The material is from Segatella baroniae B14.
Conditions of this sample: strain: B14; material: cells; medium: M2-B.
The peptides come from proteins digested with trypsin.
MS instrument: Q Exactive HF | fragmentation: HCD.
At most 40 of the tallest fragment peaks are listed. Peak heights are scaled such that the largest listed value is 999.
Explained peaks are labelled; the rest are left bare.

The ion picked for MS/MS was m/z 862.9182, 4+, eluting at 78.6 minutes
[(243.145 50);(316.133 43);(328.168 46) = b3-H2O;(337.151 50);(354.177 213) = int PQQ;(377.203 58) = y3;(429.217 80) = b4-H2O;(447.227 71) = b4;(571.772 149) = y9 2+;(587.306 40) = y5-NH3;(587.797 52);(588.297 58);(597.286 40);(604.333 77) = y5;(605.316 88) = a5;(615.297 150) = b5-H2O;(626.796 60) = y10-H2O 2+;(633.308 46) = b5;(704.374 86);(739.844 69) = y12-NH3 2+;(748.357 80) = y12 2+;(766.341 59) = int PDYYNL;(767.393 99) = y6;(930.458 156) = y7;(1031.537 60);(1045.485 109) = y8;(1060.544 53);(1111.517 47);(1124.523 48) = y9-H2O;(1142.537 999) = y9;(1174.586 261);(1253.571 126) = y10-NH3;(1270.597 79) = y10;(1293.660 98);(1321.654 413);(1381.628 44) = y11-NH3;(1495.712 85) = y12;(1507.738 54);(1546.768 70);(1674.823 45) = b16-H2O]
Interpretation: LTMTWPIAAVDHPSTANFPQQPDYYNLTEK (fairly confident, 90%)
Modified residues: none | Chemical formula: C157H230N38O48S | Theoretical neutral mass: 3447.6445 Da | Precursor error: -0.2 ppm | Cleavages seen: 10 of 29 | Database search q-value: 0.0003 | From protein: Exo-1,4-beta glucosidase (PBR_0352, D8DY03) | Species: Segatella baroniae